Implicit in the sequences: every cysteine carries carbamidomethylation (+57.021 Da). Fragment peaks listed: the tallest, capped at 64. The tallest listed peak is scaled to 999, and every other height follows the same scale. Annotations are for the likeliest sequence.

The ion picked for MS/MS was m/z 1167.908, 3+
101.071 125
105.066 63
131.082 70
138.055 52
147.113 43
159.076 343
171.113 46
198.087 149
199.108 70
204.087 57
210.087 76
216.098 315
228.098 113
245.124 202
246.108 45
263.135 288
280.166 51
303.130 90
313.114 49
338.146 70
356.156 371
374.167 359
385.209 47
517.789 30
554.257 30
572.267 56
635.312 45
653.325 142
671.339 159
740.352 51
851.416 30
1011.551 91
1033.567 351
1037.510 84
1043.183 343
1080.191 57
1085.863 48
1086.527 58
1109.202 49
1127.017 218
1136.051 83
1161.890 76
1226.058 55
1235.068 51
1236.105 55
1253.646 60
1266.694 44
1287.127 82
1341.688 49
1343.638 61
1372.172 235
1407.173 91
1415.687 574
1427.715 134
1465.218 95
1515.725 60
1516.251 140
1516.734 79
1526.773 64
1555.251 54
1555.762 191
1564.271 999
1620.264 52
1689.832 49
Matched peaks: 147.113 -> y(1) +K, 1033.567 -> y(9), 1253.646 -> y(11) +GY, 1427.715 -> y(13) +SS, 1526.773 -> y(14) +V, 1689.832 -> y(15) +Y, 1136.051 -> y(20)++, 1236.105 -> y(22)++ +SL, 1343.638 -> y(24)++ +NT, 1372.172 -> y(25)++ +G, 1415.687 -> y(26)++ +S, 1465.218 -> y(27)++ +V, 1515.725 -> y(28)++ +T, 1564.271 -> y(29)++ +P, 1085.863 -> y(30)+++ +Q, 159.076 -> b(2) +AS, 246.108 -> b(3) +S, 374.167 -> b(4) +Q, 572.267 -> b(6) +PT, 671.339 -> b(7) +V, 1037.510 -> b(20)++, 1407.173 -> y(26)-NH3++, 1555.251 -> y(29)-H2O++, 1555.762 -> y(29)-NH3++, 228.098 -> b(3)-H2O, 356.156 -> b(4)-H2O, 554.257 -> b(6)-H2O, 653.325 -> b(7)-H2O, 740.352 -> b(8)-H2O, 1226.058 -> b(24)-NH3++, 131.082 -> a(2), 1161.890 -> precursor-NH3+++, 171.113 -> int(PT-CO), 198.087 -> int(SQ-H2O), 199.108 -> int(PT), 216.098 -> int(SQ), 303.130 -> int(SSQ), 385.209 -> int(PTVS), 101.071 -> immonium Q
Call: ASSQPTVSGNTSLTTNHQYVSSGYPSLQNSFIK at M+1 (prob. 90%)
Mods: none; Theoretical neutral mass: 3499.6856 Da; Protein: Protein transport protein Sec24A (SEC24A, O95486); Residues: 155-187; Species: Homo sapiens; Precursor neutral mass: 3500.702 Da (M+1 peak)

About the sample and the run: Species: Homo sapiens. Recorded for this sample: material: cells; strain: 143B.TK- and its rho0 derivative (mixed); method: SILAC labelling, Q Exactive; silac mix: rho0 cells versus parental 143B.TK- cells. Proteins were proteolysed with trypsin. Which fragmentation method? HCD.